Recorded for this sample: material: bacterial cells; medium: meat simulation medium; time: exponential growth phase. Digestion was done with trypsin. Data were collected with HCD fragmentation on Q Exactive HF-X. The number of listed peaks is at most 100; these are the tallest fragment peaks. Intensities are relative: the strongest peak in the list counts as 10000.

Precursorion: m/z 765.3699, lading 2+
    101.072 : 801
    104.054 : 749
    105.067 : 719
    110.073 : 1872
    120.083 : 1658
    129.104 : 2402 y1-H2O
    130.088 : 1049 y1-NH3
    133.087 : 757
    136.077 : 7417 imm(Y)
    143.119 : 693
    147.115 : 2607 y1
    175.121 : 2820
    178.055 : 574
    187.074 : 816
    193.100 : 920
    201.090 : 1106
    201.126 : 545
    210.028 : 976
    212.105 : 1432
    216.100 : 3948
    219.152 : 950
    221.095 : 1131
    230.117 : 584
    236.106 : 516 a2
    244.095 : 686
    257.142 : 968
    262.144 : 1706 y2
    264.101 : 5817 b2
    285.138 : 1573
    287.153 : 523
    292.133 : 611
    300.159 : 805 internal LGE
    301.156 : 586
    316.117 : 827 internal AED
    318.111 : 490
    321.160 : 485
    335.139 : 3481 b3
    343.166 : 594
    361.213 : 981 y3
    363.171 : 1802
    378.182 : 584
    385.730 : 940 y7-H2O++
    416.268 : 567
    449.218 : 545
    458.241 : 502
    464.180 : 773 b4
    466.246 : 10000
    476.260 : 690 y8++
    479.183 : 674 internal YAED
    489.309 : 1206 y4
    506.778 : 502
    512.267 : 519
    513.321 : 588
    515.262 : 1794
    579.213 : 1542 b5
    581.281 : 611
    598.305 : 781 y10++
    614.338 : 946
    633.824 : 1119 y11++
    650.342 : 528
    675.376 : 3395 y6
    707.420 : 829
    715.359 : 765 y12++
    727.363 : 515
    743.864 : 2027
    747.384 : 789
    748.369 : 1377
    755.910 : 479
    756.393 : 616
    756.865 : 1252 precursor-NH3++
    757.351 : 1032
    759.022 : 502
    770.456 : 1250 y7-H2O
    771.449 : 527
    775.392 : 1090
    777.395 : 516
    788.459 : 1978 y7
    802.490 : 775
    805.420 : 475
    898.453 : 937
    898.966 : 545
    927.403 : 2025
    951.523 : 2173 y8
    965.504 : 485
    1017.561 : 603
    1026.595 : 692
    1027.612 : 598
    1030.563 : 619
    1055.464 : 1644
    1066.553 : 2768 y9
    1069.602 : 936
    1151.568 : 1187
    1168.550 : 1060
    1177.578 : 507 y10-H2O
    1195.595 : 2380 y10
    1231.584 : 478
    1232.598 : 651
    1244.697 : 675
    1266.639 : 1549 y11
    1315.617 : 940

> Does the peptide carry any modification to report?
Yes - carbamylation on the N-terminus.

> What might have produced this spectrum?
[+43.0058]-GYAEDYLGEKVDK
Conf.: probable
Alternatives: -

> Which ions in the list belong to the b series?
b2, b3, b4 and b5.

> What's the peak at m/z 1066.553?
m/z 1066.553 represents y9, namely the last 9 residues (DYLGEKVDK), charge 1+.